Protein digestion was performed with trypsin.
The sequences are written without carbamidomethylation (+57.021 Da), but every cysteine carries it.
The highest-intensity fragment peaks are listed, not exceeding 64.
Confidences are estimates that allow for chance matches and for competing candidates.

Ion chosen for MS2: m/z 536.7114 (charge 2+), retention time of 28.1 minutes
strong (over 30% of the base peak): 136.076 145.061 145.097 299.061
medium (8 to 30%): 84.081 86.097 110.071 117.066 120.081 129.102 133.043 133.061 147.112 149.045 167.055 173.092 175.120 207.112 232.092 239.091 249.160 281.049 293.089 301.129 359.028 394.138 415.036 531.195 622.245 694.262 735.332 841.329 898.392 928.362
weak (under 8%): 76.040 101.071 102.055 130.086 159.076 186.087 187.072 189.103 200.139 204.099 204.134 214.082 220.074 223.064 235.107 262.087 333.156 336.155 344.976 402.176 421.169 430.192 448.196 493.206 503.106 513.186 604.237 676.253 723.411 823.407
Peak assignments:
* 76.04 = y1 +G
* 133.06 = y2 +G
* 293.09 = y3 +C
* 394.14 = y4 +T
* 531.20 = y5 +H
* 694.26 = y6 +Y
* 841.33 = y7 +F
* 421.17 = y7^2
* 928.36 = y8 +S
* 145.06 = b2 +SG
* 232.09 = b3 +S
* 513.19 = y5-H2O
* 676.25 = y6-H2O
* 214.08 = b3-H2O
* 117.07 = a2
* 204.10 = a3
* 402.18 = internal-YHT
* 448.20 = internal-FYH
* 110.07 = imm H
* 120.08 = imm F
* 133.04 = imm C(cam)
* 136.08 = imm Y
Rank 1: SGSFYHTCGG [secure]
Formula: C45H61N13O16S
Mass error: +0.2 ppm
Explained intensity: 38%
Backbone bonds with an ion: 8 of 9
Observed mass: 1071.408 Da
Termini: one end was not made by the enzyme
Order not shown by the fragments: S1-G2